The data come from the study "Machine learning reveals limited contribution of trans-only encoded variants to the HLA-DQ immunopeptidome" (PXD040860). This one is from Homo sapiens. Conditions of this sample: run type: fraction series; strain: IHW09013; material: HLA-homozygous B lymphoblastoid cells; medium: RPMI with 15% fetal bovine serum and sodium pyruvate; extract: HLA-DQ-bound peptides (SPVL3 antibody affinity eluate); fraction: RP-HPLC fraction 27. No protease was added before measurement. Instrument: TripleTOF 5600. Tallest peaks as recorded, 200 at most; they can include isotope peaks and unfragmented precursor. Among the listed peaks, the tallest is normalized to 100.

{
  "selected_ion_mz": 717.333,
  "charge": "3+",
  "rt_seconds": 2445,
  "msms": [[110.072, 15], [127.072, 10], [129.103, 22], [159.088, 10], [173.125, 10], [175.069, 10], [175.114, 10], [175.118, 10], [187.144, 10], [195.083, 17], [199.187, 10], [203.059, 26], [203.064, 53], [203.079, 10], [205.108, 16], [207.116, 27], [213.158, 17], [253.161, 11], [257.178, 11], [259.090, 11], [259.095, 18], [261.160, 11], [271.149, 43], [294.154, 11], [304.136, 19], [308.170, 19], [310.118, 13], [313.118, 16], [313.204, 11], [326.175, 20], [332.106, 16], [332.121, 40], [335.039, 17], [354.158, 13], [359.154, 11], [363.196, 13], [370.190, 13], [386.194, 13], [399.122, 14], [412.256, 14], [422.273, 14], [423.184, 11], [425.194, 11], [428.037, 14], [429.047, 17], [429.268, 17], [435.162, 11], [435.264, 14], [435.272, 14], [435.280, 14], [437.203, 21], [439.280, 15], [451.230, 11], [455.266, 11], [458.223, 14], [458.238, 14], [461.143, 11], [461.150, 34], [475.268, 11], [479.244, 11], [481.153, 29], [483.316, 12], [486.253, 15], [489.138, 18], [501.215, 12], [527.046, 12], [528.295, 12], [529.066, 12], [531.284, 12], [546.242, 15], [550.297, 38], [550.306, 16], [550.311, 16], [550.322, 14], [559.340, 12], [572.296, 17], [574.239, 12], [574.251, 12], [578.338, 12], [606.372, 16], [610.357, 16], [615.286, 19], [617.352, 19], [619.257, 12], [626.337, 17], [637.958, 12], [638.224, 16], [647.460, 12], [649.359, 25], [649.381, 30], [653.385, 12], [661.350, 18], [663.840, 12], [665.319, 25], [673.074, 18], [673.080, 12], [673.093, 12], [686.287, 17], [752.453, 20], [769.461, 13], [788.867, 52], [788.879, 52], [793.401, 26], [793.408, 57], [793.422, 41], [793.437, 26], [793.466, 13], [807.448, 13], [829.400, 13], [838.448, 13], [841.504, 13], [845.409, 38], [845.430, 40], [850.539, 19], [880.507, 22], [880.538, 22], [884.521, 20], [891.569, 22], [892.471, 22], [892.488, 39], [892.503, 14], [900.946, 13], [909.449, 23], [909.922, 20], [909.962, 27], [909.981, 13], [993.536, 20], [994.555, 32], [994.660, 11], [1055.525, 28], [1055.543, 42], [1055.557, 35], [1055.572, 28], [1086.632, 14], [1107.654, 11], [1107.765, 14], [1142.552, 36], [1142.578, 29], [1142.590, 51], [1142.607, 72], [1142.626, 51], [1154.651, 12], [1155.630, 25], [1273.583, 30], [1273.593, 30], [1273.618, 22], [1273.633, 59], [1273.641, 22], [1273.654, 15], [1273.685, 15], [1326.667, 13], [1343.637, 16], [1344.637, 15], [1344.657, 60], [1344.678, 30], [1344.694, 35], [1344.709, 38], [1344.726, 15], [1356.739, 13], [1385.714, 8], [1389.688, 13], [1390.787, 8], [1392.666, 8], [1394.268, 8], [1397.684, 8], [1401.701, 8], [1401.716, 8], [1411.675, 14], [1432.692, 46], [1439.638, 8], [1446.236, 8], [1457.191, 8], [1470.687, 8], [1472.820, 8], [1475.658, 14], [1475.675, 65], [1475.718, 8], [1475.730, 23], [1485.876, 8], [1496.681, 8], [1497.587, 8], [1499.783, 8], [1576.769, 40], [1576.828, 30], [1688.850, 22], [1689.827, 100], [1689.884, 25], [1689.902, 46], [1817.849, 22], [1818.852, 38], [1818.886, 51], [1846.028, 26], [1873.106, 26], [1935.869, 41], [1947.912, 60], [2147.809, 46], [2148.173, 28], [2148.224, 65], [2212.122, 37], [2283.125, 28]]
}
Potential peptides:
1. SDEELTMAMSYVKDDIFR | 99%
Modifications: none | Chemical formula: C92H144N22O33S2 | Calculated monoisotopic mass: 2148.9708 Da | Share of listed intensity explained: 24% | Bond coverage: 15 of 17 | Protein match: Sequestosome-1 (SQSTM1, Q13501) | Species: Homo sapiens | Precursor neutral mass: 2148.977 Da | Residues the ladder does not order: S1-D2, I16-F17
Assigned peaks: 175.069 [a2]; 175.118 [y1]; 203.064 [b2]; 304.136 [int TMA]; 332.106 [b3]; 359.154 [int KDD]; 435.272 [y3]; 458.223 [int VKDD]; 461.150 [b4]; 528.295 [y8++]; 546.242 [a5]; 550.297 [y4]; 574.239 [b5]; 663.840 [y11-H2O++]; 665.319 [y5]; 788.879 [y13++]; 793.422 [y6]; 845.430 [y14++]; 892.488 [y7]; 900.946 [y15-H2O++]; 909.922 [y15++]; 1055.557 [y8]; 1142.590 [y9]; 1273.618 [y10]; 1326.667 [y11-H2O]; 1344.657 [y11]; 1475.675 [y12]; 1576.769 [y13]; 1689.827 [y14]; 1818.886 [y15]; 1947.912 [y16]